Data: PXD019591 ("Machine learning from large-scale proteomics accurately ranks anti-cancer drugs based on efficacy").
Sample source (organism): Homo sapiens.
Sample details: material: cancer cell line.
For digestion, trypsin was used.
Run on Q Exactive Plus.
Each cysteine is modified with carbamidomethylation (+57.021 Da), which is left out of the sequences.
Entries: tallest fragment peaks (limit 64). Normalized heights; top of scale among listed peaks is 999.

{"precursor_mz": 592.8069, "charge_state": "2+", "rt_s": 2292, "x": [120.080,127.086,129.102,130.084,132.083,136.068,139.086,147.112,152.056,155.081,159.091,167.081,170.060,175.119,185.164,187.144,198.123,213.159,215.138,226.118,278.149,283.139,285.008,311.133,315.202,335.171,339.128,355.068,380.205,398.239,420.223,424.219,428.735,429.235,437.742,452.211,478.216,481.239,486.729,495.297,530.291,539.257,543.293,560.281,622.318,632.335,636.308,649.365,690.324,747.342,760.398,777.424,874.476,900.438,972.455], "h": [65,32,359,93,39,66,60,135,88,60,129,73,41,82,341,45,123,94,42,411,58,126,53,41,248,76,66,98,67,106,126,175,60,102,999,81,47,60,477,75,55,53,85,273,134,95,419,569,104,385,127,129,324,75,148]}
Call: VLPQGPPT[Phospho]PAK
Match confidence: very strong, 99%
Modified residues: phosphorylation on T8; Theoretical neutral mass: 1183.6002 Da; Share of listed intensity explained: 62%; Protein match: Codanin-1 (CDAN1, Q8IWY9); Protein positions: 64-74; Species: Homo sapiens; Precursor neutral mass: 1183.599 Da
Matched peaks:
ion	m/z
int(GP-CO)	127.086
y1-H2O	129.102
y1-NH3	130.084
y1	147.112
int(GP)	155.081
a2	185.164
int(PQ-CO)	198.123
b2	213.159
int(PQ)	226.118
int(PQG)	283.139
y3	315.202
y4-H3PO4	398.239
y9-H3PO4^2+	437.742
y9^2+	486.729
y7-H3PO4	649.365
y6	690.324
y7	747.342
y8-H3PO4	777.424
y9-H3PO4	874.476
y9	972.455